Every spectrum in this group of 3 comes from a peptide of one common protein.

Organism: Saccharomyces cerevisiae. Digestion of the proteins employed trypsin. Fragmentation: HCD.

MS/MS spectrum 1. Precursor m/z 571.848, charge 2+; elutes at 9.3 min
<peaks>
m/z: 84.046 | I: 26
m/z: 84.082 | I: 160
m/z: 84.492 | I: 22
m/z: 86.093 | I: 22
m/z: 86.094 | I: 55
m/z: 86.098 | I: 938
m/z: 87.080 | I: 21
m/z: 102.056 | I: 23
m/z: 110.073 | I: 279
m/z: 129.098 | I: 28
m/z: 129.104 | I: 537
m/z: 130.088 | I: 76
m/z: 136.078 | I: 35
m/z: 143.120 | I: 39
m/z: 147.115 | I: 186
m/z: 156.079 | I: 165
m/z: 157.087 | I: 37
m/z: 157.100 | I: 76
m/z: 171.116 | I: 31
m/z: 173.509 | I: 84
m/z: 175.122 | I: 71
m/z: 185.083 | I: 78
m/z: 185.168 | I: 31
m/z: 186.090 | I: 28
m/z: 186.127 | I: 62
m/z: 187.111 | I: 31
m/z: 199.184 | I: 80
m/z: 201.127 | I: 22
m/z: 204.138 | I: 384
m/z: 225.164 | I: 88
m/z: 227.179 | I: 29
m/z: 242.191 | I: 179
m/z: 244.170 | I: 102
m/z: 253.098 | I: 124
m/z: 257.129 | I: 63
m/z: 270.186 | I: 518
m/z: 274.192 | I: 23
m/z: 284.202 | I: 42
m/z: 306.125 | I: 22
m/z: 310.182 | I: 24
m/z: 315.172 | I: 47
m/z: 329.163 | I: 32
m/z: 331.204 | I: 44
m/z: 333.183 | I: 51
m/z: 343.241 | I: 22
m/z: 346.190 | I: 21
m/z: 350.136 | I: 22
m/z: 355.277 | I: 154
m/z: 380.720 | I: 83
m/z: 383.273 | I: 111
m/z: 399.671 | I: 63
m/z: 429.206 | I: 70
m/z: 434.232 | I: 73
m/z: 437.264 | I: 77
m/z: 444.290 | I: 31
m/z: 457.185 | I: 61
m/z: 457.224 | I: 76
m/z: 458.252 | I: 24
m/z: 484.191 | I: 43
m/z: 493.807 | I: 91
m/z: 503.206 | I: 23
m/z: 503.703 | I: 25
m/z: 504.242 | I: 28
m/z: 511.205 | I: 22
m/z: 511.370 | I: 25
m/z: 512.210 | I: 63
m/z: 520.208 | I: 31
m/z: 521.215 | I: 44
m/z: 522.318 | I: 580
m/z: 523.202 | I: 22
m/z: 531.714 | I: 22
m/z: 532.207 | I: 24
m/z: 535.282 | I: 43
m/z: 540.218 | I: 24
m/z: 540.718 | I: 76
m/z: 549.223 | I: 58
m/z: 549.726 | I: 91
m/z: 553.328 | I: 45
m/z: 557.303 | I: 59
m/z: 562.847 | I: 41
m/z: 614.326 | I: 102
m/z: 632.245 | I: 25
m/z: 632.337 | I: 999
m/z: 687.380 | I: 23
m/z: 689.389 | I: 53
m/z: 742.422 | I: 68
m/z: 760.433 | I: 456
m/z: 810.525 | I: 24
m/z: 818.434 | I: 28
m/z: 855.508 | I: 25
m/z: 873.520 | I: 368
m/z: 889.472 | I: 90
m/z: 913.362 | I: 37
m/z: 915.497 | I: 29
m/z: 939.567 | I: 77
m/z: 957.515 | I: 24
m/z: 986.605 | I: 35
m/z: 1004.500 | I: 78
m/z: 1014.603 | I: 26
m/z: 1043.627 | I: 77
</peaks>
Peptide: VGIIKPTTEGK - confident, 99%
Marked peaks: {"imm. E-H2O": 84.05, "imm. K-NH3": 84.08, "imm. L/I": 86.10, "imm. E": 102.06, "a2": 129.10, "y1-NH3": 130.09, "internal GI-CO": 143.12, "y1": 147.12, "b2": 157.10, "internal GI": 171.12, "y2-H2O": 186.13, "y2-NH3": 187.11, "internal II-CO": 199.18, "y2": 204.14, "internal II": 227.18, "a3": 242.19, "b3": 270.19, "internal GII": 284.20, "y3-H2O": 315.17, "y3": 333.18, "a4": 355.28, "y7++": 380.72, "b4": 383.27, "internal PTTE": 429.21, "y4": 434.23, "y8++": 437.26, "y9++": 493.81, "b5": 511.37, "y10++": 522.32, "y5": 535.28, "parent-H2O++": 562.85, "y6-H2O": 614.33, "y6": 632.34, "y7-H2O": 742.42, "y7": 760.43, "b8": 810.53, "y8-H2O": 855.51, "y8": 873.52, "b9": 939.57, "y9": 986.61, "y10": 1043.63}

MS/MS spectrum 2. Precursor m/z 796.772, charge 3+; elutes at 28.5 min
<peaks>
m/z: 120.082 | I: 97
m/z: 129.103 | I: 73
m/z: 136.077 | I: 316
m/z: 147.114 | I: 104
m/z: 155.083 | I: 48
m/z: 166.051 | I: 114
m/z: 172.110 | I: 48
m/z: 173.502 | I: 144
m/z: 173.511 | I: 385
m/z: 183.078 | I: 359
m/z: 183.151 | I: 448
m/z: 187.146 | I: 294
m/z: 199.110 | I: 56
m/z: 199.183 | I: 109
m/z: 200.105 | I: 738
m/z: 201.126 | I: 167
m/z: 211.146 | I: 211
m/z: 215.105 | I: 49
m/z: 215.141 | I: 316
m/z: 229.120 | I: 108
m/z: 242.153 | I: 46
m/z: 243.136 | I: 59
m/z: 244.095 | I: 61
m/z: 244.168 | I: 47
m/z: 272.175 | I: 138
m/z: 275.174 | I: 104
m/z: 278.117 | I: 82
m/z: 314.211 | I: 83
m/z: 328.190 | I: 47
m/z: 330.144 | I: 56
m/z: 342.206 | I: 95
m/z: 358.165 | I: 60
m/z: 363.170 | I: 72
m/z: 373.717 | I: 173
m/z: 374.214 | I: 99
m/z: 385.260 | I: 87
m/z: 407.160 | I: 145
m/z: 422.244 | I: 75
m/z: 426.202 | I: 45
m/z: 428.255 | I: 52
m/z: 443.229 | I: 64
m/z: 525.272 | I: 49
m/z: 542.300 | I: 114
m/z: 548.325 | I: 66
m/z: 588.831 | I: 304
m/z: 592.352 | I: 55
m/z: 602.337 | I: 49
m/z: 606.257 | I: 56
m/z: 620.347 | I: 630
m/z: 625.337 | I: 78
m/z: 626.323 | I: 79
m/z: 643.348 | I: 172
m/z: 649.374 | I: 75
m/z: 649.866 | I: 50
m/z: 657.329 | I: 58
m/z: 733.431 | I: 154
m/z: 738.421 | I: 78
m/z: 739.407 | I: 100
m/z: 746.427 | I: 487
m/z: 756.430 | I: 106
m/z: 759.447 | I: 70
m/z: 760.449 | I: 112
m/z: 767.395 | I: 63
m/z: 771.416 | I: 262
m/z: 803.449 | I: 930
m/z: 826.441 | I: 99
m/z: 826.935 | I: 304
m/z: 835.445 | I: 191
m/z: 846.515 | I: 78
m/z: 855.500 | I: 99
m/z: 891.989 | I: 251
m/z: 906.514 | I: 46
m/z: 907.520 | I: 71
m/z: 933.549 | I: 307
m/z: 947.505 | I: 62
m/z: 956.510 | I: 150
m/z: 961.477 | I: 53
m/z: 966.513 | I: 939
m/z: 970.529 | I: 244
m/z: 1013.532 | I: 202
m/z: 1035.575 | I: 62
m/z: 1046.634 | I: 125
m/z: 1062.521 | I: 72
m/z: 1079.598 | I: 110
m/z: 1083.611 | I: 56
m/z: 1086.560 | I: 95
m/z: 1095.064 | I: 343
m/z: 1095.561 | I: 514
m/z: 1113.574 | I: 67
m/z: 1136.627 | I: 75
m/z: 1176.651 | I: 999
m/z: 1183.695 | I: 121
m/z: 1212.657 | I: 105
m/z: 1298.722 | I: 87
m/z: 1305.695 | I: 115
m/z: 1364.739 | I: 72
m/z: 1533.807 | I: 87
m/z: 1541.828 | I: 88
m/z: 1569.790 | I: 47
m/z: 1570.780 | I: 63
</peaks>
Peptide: TLVSGNALVDIEPIYGPTYLPR - confident, 99%
Marked peaks: {"imm. Y": 136.08, "internal GP": 155.08, "internal PI-CO": 183.15, "a2": 187.15, "internal PT": 199.11, "internal DI-CO": 201.13, "internal PI": 211.15, "internal VD": 215.11, "b2": 215.14, "internal DI": 229.12, "internal IE": 243.14, "y2": 272.18, "b3": 314.21, "internal LVD": 328.19, "internal SGNA": 330.14, "internal DIE": 358.17, "y6++": 373.72, "y3": 385.26, "y4": 548.33, "y10++": 588.83, "b7-H2O": 625.34, "b7-NH3": 626.32, "b7": 643.35, "y5": 649.37, "b8-H2O": 738.42, "b8-NH3": 739.41, "y6": 746.43, "b8": 756.43, "y7": 803.45, "b9": 855.50, "y8": 966.51, "b10": 970.53, "y9": 1079.60, "b11": 1083.61, "y10": 1176.65, "b12": 1212.66, "y11": 1305.70, "y13": 1533.81}

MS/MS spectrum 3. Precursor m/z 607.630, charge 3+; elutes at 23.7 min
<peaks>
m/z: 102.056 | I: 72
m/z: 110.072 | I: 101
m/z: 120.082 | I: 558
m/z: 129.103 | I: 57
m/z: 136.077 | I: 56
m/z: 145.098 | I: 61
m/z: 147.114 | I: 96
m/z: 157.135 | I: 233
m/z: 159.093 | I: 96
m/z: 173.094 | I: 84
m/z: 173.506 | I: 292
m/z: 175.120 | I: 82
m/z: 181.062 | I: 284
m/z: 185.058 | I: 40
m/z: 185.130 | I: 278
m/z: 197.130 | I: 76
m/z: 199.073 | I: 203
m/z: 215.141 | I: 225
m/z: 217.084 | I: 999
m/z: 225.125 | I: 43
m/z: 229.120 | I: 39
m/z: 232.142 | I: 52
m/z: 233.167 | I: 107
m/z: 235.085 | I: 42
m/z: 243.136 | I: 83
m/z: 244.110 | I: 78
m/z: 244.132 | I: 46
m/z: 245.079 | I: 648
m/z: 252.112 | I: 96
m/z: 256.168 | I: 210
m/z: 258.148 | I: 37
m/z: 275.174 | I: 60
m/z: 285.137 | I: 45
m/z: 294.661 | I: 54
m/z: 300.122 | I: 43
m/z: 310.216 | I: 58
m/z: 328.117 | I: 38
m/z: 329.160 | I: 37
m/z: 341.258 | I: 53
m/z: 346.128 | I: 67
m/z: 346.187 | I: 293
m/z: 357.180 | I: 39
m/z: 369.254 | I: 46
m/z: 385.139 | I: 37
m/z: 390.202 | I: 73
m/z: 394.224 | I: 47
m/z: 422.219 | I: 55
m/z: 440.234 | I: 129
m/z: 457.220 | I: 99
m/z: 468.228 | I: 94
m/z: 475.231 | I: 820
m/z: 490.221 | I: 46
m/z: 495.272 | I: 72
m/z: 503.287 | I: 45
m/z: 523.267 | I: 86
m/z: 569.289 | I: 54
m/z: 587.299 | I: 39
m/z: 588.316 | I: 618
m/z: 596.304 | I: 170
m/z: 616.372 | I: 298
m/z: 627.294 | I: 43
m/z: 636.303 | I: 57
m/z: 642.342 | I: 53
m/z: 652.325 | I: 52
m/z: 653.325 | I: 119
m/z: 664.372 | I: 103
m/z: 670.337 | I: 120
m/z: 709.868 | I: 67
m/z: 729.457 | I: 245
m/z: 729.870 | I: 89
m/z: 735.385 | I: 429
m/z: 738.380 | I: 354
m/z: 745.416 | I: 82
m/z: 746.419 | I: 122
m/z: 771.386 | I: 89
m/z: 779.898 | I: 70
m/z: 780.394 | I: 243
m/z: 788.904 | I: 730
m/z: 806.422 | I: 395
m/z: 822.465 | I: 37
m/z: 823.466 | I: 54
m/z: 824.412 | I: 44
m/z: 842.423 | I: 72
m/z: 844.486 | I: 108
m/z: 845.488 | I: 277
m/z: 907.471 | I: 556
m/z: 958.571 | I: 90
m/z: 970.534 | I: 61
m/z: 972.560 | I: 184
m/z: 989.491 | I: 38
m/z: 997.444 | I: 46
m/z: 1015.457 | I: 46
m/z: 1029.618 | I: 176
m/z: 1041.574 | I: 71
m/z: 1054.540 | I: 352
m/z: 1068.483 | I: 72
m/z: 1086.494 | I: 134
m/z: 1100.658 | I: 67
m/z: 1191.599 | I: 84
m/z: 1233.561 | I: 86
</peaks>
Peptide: DETGLNHFTAFIENGR - confident, 99%
Marked peaks: {"imm. E": 102.06, "imm. H": 110.07, "imm. F": 120.08, "internal TA-CO": 145.10, "internal TA": 173.09, "y1": 175.12, "internal IE-CO": 215.14, "a2": 217.08, "internal IE-H2O": 225.13, "y2": 232.14, "internal IE": 243.14, "b2": 245.08, "internal NH": 252.11, "internal HF": 285.14, "y5++": 294.66, "b3-H2O": 328.12, "y3-NH3": 329.16, "b3": 346.13, "y3": 346.19, "internal IEN": 357.18, "b4-H2O": 385.14, "internal GLNH": 422.22, "y4-H2O": 457.22, "y4": 475.23, "y15+++": 569.29, "y10-H2O++": 587.30, "y5": 588.32, "y10++": 596.30, "y11++": 653.33, "y12++": 709.87, "y13-NH3++": 729.87, "y6": 735.39, "y13++": 738.38, "y14-H2O++": 779.90, "y14-NH3++": 780.39, "y14++": 788.90, "y7": 806.42, "y8": 907.47, "b9-H2O": 997.44, "b9": 1015.46, "y9": 1054.54, "b10-H2O": 1068.48, "b10": 1086.49, "y10": 1191.60, "b11": 1233.56}

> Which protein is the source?
Sulfite reductase [NADPH] subunit beta (MET5, P47169).

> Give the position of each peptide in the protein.
TLVSGNALVDIEPIYGPTYLPR (1052-1073), DETGLNHFTAFIENGR (1212-1227), VGIIKPTTEGK (1421-1431).

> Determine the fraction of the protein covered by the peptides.
That is 49 of 1442 residues, so 3%.